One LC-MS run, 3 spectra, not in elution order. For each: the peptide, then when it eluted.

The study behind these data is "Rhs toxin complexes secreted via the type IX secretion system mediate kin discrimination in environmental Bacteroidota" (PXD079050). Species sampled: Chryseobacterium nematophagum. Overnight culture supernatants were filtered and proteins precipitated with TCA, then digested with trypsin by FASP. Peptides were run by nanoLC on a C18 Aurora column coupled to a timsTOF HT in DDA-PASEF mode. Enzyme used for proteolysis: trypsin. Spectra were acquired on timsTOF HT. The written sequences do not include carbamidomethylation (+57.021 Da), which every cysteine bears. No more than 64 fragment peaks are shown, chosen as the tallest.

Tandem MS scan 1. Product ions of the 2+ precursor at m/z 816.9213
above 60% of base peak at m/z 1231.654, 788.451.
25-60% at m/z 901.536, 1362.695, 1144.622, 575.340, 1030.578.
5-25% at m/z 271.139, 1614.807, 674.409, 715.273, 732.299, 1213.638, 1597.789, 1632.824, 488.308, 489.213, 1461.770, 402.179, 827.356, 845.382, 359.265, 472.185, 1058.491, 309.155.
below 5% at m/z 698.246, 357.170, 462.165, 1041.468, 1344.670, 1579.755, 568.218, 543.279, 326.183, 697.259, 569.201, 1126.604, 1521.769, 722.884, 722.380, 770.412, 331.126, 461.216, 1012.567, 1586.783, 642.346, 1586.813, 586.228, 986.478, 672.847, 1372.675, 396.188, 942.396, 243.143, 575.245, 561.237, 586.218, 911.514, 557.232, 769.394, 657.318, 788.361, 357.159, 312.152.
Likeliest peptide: GNVMSNQ[Deamidated]INVSELVK - almost certain, 98%
Ion assignments: a3+ at 243.143 | b3+ at 271.139 | int(SNQ[Deamidated]) at 331.126 | y3+ at 359.265 | b4+ at 402.179 | a5+ at 461.216 | int(MSNQ[Deamidated]) at 462.165 | b5-NH3+ at 472.185 | y4+ at 488.308 | b5+ at 489.213 | y5+ at 575.340 | b6-NH3+ at 586.228 | y12-H2O++ at 672.847 | y6+ at 674.409 | b7-NH3+ at 715.273 | y13-H2O++ at 722.380 | y13-H2O++ M+1 at 722.884 | b7+ at 732.299 | y7+ at 788.451 | b8+ at 845.382 | y8+ at 901.536 | b9-NH3+ at 942.396 | y9-H2O+ at 1012.567 | y9+ at 1030.578 | b10-NH3+ at 1041.468 | b10+ at 1058.491 | y10-H2O+ at 1126.604 | y10+ at 1144.622 | y11-H2O+ at 1213.638 | y11+ at 1231.654 | y12+ at 1362.695 | y13+ at 1461.770 | precursor+ at 1632.824
RT (min): 45.3

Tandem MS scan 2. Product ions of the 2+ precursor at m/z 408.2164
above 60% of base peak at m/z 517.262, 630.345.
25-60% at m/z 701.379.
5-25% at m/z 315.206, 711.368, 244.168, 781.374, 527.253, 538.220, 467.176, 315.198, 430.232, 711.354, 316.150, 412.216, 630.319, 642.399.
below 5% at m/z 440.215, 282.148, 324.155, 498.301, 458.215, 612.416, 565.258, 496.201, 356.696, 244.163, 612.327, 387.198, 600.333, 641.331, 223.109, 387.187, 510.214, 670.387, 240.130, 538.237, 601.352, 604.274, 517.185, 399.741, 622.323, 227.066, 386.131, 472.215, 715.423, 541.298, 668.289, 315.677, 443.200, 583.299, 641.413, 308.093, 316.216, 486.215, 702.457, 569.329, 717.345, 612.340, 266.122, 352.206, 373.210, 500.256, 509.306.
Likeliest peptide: NALSN[Deamidated]APK - almost certain, 99%
Ion assignments: y2+ at 244.168 | b3-NH3+ at 282.148 | y3+ at 315.206 | y6++ at 315.677 | int(LSN[Deamidated]) at 316.150 | int(ALSN[Deamidated]) at 387.187 | y4-H2O+ at 412.216 | y4+ at 430.232 | y5+ at 517.262 | y6-H2O+ at 612.340 | y6+ at 630.345 | y7+ at 701.379
RT (min): 19.3

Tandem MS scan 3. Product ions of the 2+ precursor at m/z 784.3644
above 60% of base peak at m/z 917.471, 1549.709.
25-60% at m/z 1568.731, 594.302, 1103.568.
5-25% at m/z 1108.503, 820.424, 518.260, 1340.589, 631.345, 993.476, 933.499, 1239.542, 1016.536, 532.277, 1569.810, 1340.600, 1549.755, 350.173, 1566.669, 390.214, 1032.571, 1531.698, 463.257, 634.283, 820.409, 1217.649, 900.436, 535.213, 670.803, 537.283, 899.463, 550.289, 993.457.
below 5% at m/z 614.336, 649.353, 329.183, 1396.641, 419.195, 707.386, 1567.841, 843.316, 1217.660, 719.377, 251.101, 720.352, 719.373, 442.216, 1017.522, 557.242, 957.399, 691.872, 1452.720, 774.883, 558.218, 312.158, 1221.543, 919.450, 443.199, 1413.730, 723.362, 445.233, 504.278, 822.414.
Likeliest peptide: QVTMN[Deamidated]GNN[Deamidated]LGFTGGR - highly likely, 90%; else QVTMN[Deamidated]GN[Deamidated]NLGFTGGR - less likely, 5%
Too few site-determining ions to place the modification firmly.
Ion assignments (best match): b3-NH3+ at 312.158 | b3+ at 329.183 | y4+ at 390.214 | b4-H2O+ at 442.216 | b4-NH3+ at 443.199 | y5+ at 537.283 | b5-H2O+ at 557.242 | b5-NH3+ at 558.218 | y6+ at 594.302 | y13++ at 670.803 | y7+ at 707.386 | y8+ at 822.414 | b9-NH3+ at 957.399 | y10+ at 993.476 | y11+ at 1108.503 | y12-H2O+ at 1221.543 | y12+ at 1239.542 | y13+ at 1340.589
RT (min): 35.1